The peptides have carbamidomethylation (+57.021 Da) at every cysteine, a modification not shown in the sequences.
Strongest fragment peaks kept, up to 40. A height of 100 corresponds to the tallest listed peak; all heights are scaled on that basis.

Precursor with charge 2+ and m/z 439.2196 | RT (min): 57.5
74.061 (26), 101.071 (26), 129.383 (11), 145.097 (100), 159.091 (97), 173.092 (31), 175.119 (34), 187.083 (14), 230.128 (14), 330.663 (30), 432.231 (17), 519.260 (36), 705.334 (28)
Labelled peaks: {"y1": 175.119, "y3": 432.231, "y4": 519.260, "y5": 705.334, "b2": 173.092, "a1": 74.061, "a2": 145.097, "imm(W)": 159.091}
Candidates, best first:
1) TAWSWAR (0.99)
PTMs: none
Formula: C41H56N12O10
Calculated monoisotopic mass: 876.4242 Da
Matched intensity: 79%
Bond coverage: 4 of 6
Protein: Aminopeptidase (pepN, A0A0H2ZN13)
Location: 758-764
Protein's organism: Streptococcus pneumoniae
Order not fixed by the main ion series: T1-A2, W5-A6

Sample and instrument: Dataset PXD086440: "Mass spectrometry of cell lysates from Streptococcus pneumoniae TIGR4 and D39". The study covers Streptococcus pneumoniae TIGR4 and Streptococcus pneumoniae D39. Filtered lysates separated on Superdex 75 SEC; fractions 4-5 concentrated (10 kDa cutoff), run on 12% SDS-PAGE, Coomassie-stained bands excised and trypsin-digested; LC-MS/MS on Q Exactive HF. Recorded for this sample: strain: D39; genotype: wild type; material: cell lysate; extract: size-exclusion fractions 4-5, >10 kDa, SDS-PAGE band. Digestion: trypsin. Acquisition was done on Q Exactive HF.